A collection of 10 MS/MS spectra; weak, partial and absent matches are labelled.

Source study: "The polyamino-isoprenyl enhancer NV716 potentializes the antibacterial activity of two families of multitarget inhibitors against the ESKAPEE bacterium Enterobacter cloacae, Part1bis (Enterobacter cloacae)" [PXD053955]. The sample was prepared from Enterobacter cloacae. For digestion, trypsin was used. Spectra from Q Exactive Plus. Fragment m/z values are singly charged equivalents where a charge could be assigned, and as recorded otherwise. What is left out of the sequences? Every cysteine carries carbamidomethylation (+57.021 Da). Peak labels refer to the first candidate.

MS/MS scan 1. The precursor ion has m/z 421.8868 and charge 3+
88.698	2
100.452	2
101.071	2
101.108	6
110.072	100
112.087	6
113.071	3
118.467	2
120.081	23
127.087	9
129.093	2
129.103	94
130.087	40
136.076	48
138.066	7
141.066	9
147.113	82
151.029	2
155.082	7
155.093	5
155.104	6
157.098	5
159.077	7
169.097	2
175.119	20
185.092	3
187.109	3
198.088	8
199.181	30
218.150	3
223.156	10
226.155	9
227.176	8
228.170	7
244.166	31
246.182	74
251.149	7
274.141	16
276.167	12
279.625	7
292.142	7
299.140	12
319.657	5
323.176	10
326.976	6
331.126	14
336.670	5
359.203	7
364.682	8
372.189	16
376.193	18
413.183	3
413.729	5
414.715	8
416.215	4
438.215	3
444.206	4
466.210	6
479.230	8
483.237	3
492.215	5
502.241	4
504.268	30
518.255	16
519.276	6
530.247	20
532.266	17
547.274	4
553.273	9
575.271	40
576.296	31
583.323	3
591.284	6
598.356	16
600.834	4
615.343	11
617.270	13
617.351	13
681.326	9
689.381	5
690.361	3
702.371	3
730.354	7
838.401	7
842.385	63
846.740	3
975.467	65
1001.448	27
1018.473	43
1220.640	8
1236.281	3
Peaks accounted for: 101.108: immonium K | 110.072: immonium H | 129.103: y1-H2O | 130.087: y1-NH3 | 147.113: y1 | 228.170: y2-H2O | 246.182: y2 | 279.625: b4-NH3(2+) | 292.142: b2-NH3 | 331.126: int(GTGD) | 364.682: b6-NH3(2+) | 413.729: y8(2+) | 414.715: b7-H2O(2+) | 416.215: precursor-NH3(3+) | 438.215: b3 | 502.241: y5-NH3 | 519.276: y5 | 547.274: a4 | 575.271: b4 | 576.296: y6 | 689.381: y7 | 1001.448: b9-NH3 | 1018.473: b9
Proposed peptides:
1. HK[+43.0058]EHLGTGDVK - 80%
2. [+43.0058]-HKEHLGTGDVK - 10%
Precursor neutral mass: 1262.639 Da

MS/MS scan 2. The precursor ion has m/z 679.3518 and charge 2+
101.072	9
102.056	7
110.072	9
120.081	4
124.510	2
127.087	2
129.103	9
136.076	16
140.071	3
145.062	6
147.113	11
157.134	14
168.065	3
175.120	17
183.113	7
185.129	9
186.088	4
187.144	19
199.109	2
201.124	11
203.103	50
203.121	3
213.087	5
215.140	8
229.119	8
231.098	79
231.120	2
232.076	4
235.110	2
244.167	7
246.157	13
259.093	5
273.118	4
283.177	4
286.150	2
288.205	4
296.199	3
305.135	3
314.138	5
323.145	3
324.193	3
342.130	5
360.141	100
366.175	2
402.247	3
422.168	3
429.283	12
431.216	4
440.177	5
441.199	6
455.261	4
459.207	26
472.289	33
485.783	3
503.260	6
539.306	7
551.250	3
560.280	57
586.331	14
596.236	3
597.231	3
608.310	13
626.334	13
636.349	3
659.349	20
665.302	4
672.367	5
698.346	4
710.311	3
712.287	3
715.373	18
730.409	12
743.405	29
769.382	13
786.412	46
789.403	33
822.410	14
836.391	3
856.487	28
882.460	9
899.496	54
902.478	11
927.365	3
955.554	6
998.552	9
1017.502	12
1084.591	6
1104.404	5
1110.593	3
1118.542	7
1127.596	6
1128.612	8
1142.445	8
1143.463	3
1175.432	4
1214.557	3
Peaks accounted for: 102.056: immonium E | 129.103: y1-H2O | 147.113: y1 | 157.134: int(IA-CO) | 185.129: int(IA) | 201.124: int(EV-CO) | 203.103: a2 | 213.087: b2-H2O | 229.119: int(EV) | 231.098: b2 | 259.093: int(EE) | 342.130: b3-H2O | 360.141: b3 | 431.216: a4 | 441.199: b4-H2O | 455.261: y4-NH3 | 459.207: b4 | 472.289: y4 | 586.331: y5 | 698.346: y6-NH3 | 715.373: y6 | 769.382: y7-NH3 | 786.412: y7 | 899.496: y8
Proposed peptides:
1. TEEVIAENPGK[+43.0058]K - 90%
Intensity explained: 48% | Precursor neutral mass: 1356.689 Da

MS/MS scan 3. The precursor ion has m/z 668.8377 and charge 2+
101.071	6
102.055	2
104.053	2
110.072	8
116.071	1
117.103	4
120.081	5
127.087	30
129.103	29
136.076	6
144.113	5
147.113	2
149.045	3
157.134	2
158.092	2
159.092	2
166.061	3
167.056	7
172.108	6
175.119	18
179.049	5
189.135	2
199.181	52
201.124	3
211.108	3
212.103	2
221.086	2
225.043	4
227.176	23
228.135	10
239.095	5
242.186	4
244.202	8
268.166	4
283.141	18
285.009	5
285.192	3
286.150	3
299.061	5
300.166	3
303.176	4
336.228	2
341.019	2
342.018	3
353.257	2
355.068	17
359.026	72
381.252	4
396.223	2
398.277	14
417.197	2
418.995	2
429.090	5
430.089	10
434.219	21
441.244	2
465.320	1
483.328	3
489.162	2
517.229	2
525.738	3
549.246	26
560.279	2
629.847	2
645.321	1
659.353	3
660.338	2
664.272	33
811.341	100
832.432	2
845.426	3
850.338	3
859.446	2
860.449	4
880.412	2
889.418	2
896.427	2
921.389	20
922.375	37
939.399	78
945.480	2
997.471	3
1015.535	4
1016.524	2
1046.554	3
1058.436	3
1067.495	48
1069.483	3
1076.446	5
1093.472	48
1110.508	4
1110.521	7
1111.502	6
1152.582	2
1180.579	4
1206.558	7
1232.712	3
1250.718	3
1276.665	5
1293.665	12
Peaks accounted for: 101.071: immonium Q | 104.053: immonium M | 120.081: immonium F | 158.092: y1-NH3 | 175.119: y1 | 199.181: a2 | 227.176: b2 | 285.192: int(LK[+43.0058]) | 286.150: y2-NH3 | 300.166: int(K[+43.0058]Q) | 303.176: y2 | 381.252: b3-NH3 | 398.277: b3 | 434.219: y3 | 549.246: y4 | 664.272: y5 | 811.341: y6 | 921.389: y7-H2O | 922.375: y7-NH3 | 939.399: y7 | 1093.472: y8-NH3 | 1110.508: y8 | 1206.558: y9-NH3
Proposed peptides:
1. LLK[+43.0058]QFDDMQR - 90%
Intensity explained: 53% | Organism: Enterobacter cloacae | Precursor neutral mass: 1335.661 Da

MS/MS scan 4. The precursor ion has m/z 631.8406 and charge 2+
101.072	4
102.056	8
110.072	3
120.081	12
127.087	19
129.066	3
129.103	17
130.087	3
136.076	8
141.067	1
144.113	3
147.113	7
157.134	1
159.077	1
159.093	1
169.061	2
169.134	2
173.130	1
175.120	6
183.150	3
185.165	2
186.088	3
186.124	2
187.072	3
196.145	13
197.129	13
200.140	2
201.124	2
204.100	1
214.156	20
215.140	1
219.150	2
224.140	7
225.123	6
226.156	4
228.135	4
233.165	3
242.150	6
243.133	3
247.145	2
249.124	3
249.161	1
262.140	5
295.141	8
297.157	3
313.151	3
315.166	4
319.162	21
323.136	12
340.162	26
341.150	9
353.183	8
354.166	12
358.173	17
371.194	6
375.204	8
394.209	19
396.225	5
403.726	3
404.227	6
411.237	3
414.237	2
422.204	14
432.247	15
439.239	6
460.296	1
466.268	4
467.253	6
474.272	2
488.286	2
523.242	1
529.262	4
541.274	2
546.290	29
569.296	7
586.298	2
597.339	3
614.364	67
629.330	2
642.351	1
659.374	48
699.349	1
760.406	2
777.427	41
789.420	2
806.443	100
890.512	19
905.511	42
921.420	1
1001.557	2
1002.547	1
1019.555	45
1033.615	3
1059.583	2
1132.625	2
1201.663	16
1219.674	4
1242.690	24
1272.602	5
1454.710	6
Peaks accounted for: 102.056: a1 | 120.081: immonium F | 129.103: y1-H2O | 130.087: y1-NH3 | 147.113: y1 | 159.077: a2 | 169.061: b2-H2O | 187.072: b2 | 262.140: y2 | 319.162: y3 | 340.162: b3-H2O | 341.150: b3-NH3 | 358.173: b3 | 375.204: int(FLN) | 403.726: y7(2+) | 414.237: y4-H2O | 432.247: y4 | 474.272: int(VFLN) | 488.286: int(FLNI) | 529.262: y5-NH3 | 546.290: y5 | 586.298: b5-H2O | 642.351: y6-NH3 | 659.374: y6 | 789.420: y7-NH3 | 806.443: y7 | 905.511: y8 | 1059.583: y9-NH3
Proposed peptides:
1. EGK[+43.0058]VFLNIGDK - 90%
Intensity explained: 43% | Precursor neutral mass: 1261.667 Da

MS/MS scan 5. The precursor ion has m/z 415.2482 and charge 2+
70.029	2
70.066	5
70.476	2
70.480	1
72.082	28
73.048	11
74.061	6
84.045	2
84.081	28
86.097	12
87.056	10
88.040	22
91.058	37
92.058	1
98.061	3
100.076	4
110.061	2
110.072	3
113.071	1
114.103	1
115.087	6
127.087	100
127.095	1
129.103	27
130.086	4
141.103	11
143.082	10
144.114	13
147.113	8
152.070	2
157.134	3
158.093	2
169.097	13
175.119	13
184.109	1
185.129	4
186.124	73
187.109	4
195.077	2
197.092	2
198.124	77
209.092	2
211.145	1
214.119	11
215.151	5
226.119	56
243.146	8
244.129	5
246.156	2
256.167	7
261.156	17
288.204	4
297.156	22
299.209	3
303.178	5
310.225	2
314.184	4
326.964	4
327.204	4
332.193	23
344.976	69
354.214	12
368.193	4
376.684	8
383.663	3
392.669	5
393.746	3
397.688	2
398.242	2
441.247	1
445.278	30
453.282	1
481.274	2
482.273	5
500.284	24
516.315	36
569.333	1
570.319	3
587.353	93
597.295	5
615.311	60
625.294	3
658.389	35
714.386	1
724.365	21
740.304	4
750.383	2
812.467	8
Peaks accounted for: 84.081: immonium K-NH3 | 86.097: immonium L/I | 87.056: immonium N | 129.103: y1-H2O | 130.086: y1-NH3 | 144.114: a1 | 147.113: y1 | 184.109: b4-H2O(2+) | 214.119: int(AAA) | 215.151: a2 | 226.119: b2-NH3 | 243.146: b2 | 244.129: y2-NH3 | 256.167: int(AAL) | 261.156: y2 | 297.156: b3-NH3 | 314.184: b3 | 327.204: int(AAAL) | 332.193: y3 | 368.193: b4-NH3 | 445.278: y4 | 481.274: b5-NH3 | 516.315: y5 | 587.353: y6 | 658.389: y7
Proposed peptides:
1. K[+43.0058]AAALANK - 90%
Intensity explained: 39% | Precursor neutral mass: 828.482 Da

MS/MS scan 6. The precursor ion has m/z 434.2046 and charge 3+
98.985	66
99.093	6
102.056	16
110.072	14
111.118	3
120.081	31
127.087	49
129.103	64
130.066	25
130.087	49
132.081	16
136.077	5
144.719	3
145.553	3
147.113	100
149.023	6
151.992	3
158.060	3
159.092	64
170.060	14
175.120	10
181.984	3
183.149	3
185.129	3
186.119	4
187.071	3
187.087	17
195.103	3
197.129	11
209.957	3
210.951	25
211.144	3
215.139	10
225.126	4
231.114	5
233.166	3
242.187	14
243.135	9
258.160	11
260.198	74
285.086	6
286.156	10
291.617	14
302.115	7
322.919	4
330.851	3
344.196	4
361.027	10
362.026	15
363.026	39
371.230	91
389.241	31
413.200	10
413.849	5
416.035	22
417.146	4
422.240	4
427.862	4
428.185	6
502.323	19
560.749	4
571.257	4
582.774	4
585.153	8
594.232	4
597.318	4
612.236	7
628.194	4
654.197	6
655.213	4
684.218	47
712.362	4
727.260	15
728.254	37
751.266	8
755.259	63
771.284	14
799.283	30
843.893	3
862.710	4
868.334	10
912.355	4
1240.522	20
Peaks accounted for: 102.056: immonium E | 129.103: y1-H2O | 130.087: y1-NH3 | 147.113: y1 | 159.092: immonium W | 186.119: y3-H2O(2+) | 242.187: y2-H2O | 258.160: a2 | 260.198: y2 | 286.156: b2 | 371.230: y3-H2O | 389.241: y3 | 502.323: y4 | 728.254: b6 | 799.283: b7 | 912.355: b8
Proposed peptides:
1. VWDSTDALELK with an aluminium ion in place of three protons (+23.958 Da) (unlocalised) - 90%
Precursor neutral mass: 1299.592 Da

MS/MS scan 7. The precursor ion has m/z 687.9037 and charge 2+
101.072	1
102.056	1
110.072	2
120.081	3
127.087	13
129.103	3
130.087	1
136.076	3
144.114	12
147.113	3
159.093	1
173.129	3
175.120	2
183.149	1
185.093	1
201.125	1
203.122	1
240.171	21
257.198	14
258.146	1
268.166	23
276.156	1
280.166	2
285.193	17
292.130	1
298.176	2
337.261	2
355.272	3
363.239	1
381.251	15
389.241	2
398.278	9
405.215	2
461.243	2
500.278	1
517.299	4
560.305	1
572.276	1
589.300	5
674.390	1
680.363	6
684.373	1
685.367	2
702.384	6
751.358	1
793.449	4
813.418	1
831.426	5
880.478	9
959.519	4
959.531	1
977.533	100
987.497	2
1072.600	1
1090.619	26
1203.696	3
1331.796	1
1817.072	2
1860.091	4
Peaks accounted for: 101.072: immonium Q | 102.056: immonium E | 129.103: y1-H2O | 130.087: y1-NH3 | 136.076: immonium Y | 144.114: a1 | 147.113: y1 | 173.129: int(SL-CO) | 185.093: int(PS) | 201.125: int(SL) | 257.198: a2 | 258.146: y2-H2O | 268.166: b2-NH3 | 276.156: y2 | 280.166: int(LPS-H2O) | 285.193: b2 | 292.130: int(YQ) | 298.176: int(LPS) | 381.251: b3-NH3 | 389.241: y3 | 398.278: b3 | 405.215: int(LYQ) | 461.243: int(PSLY) | 500.278: y4-NH3 | 517.299: y4 | 589.300: int(PSLYQ) | 680.363: y5 | 702.384: int(PSLYQL) | 793.449: y6 | 880.478: y7 | 959.519: y8-H2O | 977.533: y8 | 1072.600: y9-H2O | 1090.619: y9 | 1203.696: y10
Proposed peptides:
1. K[+43.0058]LLPSLYQLEK - 90%
Intensity explained: 80% | Precursor neutral mass: 1373.793 Da

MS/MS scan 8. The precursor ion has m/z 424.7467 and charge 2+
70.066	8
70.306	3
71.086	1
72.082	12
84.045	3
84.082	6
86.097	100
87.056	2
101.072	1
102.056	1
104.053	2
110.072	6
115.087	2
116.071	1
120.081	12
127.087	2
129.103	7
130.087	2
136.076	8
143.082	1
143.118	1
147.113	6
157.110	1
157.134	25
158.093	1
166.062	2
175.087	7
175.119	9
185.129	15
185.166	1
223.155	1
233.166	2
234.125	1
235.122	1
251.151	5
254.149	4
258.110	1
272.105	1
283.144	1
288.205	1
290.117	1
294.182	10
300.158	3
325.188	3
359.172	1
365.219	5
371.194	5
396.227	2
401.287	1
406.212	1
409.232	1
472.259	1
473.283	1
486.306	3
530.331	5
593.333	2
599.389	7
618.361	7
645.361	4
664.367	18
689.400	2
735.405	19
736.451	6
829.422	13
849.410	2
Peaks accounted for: 84.082: immonium K-NH3 | 86.097: immonium L/I | 115.087: int(AA-CO) | 120.081: immonium F | 129.103: y1-H2O | 130.087: y1-NH3 | 143.082: int(AA) | 147.113: y1 | 157.134: a2 | 185.129: b2 | 258.110: int(AAS[+27.9949]) | 294.182: y2 | 300.158: int(AS[+27.9949]I) | 365.219: y3 | 371.194: b4 | 593.333: y5 | 664.367: y6 | 735.405: y7
Proposed peptides:
1. LAAS[+27.9949]IAFK - 85%
2. none of these - 15%
Intensity explained: 60% | Precursor neutral mass: 847.479 Da

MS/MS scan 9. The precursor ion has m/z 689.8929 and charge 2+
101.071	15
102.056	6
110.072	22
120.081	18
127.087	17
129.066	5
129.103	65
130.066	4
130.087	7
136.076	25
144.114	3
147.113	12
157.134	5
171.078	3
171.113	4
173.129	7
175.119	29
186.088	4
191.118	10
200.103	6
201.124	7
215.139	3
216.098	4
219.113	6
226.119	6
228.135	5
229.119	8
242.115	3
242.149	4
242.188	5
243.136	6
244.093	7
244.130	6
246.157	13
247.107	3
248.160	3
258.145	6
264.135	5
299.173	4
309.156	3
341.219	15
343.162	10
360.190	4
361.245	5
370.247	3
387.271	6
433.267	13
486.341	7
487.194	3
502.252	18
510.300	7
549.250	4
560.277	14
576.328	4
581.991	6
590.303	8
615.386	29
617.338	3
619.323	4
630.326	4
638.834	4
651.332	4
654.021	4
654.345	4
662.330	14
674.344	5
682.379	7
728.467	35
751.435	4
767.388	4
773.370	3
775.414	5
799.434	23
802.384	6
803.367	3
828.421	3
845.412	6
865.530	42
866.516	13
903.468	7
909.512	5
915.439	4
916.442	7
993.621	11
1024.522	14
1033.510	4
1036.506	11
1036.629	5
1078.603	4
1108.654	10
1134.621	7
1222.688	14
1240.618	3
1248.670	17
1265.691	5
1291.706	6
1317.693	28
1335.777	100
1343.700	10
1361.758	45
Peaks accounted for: 102.056: immonium E | 110.072: immonium H | 175.119: y1 | 228.135: b2 | 343.162: b3 | 370.247: y3-NH3 | 387.271: y3 | 433.267: y7(2+) | 486.341: y4 | 510.300: y8-NH3(2+) | 576.328: y9(2+) | 615.386: y5 | 728.467: y6 | 865.530: y7 | 1036.629: y8 | 1134.621: y9-NH3 | 1248.670: y10-NH3 | 1265.691: y10
Proposed peptides:
1. INDK[+43.0058]HIEVIVR - 90%
Intensity explained: 24% | Organism: Enterobacter cloacae | Precursor neutral mass: 1377.771 Da

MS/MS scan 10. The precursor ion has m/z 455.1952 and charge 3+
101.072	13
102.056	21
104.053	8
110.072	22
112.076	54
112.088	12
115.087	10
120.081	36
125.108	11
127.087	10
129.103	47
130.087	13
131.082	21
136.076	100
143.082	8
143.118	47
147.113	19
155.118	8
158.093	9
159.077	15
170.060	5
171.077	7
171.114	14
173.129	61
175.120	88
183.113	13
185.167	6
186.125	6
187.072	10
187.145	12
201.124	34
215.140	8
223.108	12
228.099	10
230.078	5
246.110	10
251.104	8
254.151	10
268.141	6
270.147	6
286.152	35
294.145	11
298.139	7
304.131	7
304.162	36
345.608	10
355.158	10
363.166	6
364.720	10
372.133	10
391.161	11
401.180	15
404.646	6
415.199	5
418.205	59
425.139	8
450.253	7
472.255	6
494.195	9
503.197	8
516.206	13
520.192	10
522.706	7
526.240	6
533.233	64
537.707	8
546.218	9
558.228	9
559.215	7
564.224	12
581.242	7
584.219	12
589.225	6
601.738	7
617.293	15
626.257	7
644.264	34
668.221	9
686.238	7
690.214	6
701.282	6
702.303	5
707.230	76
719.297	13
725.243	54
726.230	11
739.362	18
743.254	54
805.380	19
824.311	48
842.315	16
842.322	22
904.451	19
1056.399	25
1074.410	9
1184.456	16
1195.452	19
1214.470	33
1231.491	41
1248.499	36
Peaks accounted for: 102.056: immonium E | 112.088: immonium R-NH3 | 131.082: int(SA-CO) | 136.076: immonium Y | 158.093: y1-NH3 | 159.077: int(SA) | 173.129: a2 | 175.120: y1 | 183.113: b2-H2O | 201.124: b2 | 223.108: int(SY-CO) | 228.099: int(SAS-H2O) | 230.078: int(DN) | 246.110: int(SAS) | 251.104: int(SY) | 254.151: b3-H2O | 286.152: y2-H2O | 304.162: y2 | 372.133: y6(2+) | 401.180: y3-NH3 | 418.205: y3 | 494.195: y8-H2O(2+) | 503.197: y8(2+) | 516.206: y4-NH3 | 533.233: y4 | 537.707: y9-H2O(2+) | 668.221: y5-H2O | 686.238: y5 | 725.243: y6-H2O | 726.230: y6-NH3 | 743.254: y6 | 824.311: y7-H2O | 842.322: y7 | 1074.410: y9-H2O
Proposed peptides:
1. LSASYVGEDNER + an aluminium ion in place of three protons (+23.958 Da) (site open) - 90%
Precursor neutral mass: 1362.564 Da